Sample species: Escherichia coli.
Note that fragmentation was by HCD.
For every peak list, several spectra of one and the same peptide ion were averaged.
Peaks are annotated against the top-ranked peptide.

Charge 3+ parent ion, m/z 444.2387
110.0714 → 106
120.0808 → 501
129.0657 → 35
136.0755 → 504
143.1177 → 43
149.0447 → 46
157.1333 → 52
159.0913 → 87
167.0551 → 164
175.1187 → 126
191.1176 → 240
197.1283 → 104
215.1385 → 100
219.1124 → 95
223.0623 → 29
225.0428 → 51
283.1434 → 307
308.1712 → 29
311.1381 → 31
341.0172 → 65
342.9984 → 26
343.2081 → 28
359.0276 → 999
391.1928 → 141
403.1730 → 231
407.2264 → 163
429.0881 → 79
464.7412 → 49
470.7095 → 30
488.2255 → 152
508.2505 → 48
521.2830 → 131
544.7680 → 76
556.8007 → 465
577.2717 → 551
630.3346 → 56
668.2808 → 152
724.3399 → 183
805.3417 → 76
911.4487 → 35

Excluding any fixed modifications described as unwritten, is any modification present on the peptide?
The answer is no.

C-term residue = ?
Arginine, i.e. R.

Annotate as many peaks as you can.
m/z 175.12: y1+ +R
m/z 343.21: y3+ +PA
m/z 407.23: y6++ +WQR
m/z 464.74: y7++ +D
m/z 521.28: y8++ +L
m/z 556.80: y9++ +A
m/z 630.33: y10++ +F
m/z 219.11: b2+ +AF
m/z 911.45: y7-NH3+
m/z 191.12: a2+
m/z 120.08: F immonium
m/z 159.09: W immonium

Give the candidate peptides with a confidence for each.
* AFALDWQRPAR [0.99]

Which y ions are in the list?
y1, y3, y6, y7, y8, y9 and y10.

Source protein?
Respiratory nitrate reductase 1 alpha chain (narG, P09152), residues 594 to 604.

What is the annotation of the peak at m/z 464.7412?
It is y7++ at m/z 464.7412: the last 7 residues (DWQRPAR), charge 2+.